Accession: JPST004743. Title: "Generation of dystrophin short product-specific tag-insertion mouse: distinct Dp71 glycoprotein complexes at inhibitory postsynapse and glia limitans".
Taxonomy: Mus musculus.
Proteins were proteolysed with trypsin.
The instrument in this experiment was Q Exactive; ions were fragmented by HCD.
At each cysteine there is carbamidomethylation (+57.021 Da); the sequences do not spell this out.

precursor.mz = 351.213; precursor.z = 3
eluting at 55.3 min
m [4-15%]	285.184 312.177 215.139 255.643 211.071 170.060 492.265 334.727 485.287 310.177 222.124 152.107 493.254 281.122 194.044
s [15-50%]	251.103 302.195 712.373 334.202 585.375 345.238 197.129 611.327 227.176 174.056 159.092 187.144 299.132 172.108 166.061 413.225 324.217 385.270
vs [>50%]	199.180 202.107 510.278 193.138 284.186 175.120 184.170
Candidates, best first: {"LLLTTPTHR": "99%"}
Monoisotopic mass: 1050.6186 Da | Protein match: Slit homolog 3 protein (Slit3, Q9WVB4) | Observed mass: 1050.617 Da
Fragment matches: 175.120: y1 +R, 312.177: y2 +H, 413.225: y3 +T, 510.278: y4 +P, 255.643: y4^2+, 611.327: y5 +T, 712.373: y6 +T, 227.176: b2 +LL, 492.265: y4-H2O, 493.254: y4-NH3, 199.180: a2